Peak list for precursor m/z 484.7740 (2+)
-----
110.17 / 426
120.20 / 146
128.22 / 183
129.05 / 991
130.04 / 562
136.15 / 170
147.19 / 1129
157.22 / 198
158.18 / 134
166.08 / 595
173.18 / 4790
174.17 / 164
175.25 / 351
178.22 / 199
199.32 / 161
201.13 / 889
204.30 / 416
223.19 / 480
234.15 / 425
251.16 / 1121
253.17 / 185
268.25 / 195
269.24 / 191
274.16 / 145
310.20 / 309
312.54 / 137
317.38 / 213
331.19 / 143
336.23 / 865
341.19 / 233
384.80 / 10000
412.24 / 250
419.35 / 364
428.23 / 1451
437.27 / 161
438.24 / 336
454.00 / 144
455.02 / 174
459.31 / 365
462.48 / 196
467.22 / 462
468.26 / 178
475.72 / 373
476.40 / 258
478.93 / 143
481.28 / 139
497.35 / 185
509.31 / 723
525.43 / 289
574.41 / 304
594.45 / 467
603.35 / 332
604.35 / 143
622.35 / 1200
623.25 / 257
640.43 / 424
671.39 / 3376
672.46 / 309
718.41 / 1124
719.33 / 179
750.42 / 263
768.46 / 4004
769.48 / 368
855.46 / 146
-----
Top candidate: SIPPDQALK
Estimated confidence: 0.98
Modified residues: none; Elemental formula: C43H73N11O14; Calculated monoisotopic mass: 967.5338 Da; Explained intensity: 61%; Bond coverage: 5 of 8; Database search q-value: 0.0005; Order not fixed by the main ion series: S1-I2, Q6-L8
Peak annotations: y1-H2O 129.05; y1 147.19; a2 173.18; b2 201.13; y6^2+ 336.23; y7^2+ 384.80; y4 459.31; y5 574.41; y6 671.39; y6 M+1 672.46; y7-H2O 750.42; y7 768.46; y7 M+1 769.48

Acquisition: organism=Salmonella phage SPN3US. Digestion: trypsin. Instrument used: Orbitrap Fusion Lumos. Fragment m/z values are accurate only to about 0.5.